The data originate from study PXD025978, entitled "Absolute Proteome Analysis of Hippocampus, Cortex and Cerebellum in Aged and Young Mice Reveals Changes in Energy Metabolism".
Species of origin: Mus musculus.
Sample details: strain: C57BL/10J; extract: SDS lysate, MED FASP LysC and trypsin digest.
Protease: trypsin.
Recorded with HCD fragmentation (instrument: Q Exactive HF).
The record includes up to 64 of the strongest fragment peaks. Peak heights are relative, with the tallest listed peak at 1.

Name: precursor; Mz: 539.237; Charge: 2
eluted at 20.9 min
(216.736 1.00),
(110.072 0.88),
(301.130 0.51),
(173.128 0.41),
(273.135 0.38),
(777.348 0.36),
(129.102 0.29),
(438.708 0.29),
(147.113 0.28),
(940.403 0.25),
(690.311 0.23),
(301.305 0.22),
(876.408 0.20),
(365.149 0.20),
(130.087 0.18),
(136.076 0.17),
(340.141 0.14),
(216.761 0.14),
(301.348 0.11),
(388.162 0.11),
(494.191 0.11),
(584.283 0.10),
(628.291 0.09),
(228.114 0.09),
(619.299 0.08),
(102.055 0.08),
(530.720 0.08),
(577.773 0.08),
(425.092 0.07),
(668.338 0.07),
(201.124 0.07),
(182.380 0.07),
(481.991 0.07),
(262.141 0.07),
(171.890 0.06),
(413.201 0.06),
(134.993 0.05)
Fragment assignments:
102.055 → imm(E)
110.072 → imm(H)
129.102 → y1-H2O
130.087 → y1-NH3
136.076 → imm(Y)
147.113 → y1
262.141 → y2
273.135 → a2
301.130 → b2
365.149 → y3
388.162 → b3
413.201 → internal-SPVE
494.191 → y4
530.720 → precursor-NH3++
584.283 → b5
690.311 → y6
777.348 → y7
940.403 → y8
Rank 1: HYSPVECDK (prob. 0.99)
Calculated mass: 1076.4597 Da; Protein: Disks large homolog 2 (Dlg2, Q91XM9); Position in protein: 363-371; Protein's organism: Mus musculus; Observed mass: 1076.459 Da; Residues the ladder does not order: P4-V5